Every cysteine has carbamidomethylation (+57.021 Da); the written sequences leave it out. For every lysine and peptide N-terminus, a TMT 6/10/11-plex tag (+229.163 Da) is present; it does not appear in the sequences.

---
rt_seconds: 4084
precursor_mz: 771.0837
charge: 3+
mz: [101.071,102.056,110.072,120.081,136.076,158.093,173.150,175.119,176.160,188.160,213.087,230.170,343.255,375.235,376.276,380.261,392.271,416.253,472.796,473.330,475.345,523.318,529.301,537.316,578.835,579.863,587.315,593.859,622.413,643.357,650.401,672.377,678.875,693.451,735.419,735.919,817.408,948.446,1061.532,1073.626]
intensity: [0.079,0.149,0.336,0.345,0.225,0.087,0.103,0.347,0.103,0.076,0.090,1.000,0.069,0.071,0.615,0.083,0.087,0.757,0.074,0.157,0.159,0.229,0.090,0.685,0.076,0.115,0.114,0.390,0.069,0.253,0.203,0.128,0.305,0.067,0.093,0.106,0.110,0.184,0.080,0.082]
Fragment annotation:
175.119	y1 +R
375.235	y3 +IS
416.253	b3²⁺ +KED
472.796	b4²⁺ +L
1073.626	b5 +E
537.316	b5²⁺
593.859	b6²⁺ +L
650.401	b7²⁺ +I
158.093	y1-NH3
948.446	y8-CH4SO
1061.532	y9-CH4SO
102.056	imm(E)
230.170	whole tag
Peptide matches: {"KEDLELIM[+15.9949]TEMEISR": "uncertain, 60%", "KEDLELIMTEM[+15.9949]EISR": "uncertain, 40%"}
Positional isomers that this scan does not fully resolve.
Protein: Huntingtin-interacting protein K (Hypk, Q9CR41); Neutral mass: 2310.229 Da

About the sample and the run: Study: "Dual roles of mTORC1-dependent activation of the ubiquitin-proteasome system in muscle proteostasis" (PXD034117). Sample source (organism): Mus musculus. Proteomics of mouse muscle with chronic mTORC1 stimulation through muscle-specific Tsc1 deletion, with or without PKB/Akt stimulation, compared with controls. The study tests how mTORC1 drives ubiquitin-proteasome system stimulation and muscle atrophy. Recorded for this sample: material: skeletal muscle. Protease: trypsin. Instrument | Q Exactive HF.